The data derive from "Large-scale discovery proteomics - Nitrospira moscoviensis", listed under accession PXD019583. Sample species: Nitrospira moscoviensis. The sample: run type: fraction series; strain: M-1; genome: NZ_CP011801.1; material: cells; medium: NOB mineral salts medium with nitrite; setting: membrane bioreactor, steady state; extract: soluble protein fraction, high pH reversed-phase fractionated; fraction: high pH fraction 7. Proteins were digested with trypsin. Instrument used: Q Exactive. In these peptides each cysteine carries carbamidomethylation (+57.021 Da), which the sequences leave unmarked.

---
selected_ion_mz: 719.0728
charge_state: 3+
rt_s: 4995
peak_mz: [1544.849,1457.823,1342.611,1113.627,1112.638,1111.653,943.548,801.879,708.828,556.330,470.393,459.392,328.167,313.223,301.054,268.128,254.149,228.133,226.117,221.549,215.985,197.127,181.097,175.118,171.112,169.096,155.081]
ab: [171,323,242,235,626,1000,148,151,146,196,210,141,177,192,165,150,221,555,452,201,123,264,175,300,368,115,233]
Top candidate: AVGITAVSPTFPALELDVAKR
Reliability: 0.90
Modifications: none
Theoretical neutral mass: 2154.2049 Da
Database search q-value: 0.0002
Organism: Nitrospira moscoviensis
Neutral mass: 2154.197 Da
Stretches of unproven order: A1-V2, I4-F11, P12-A13, L14-K20
Peak labels:
- 171.112: b(2)
- 175.118: y(1)
- 228.133: b(3)
- 556.330: y(10)^2
- 943.548: y(8)
- 1111.653: y(10)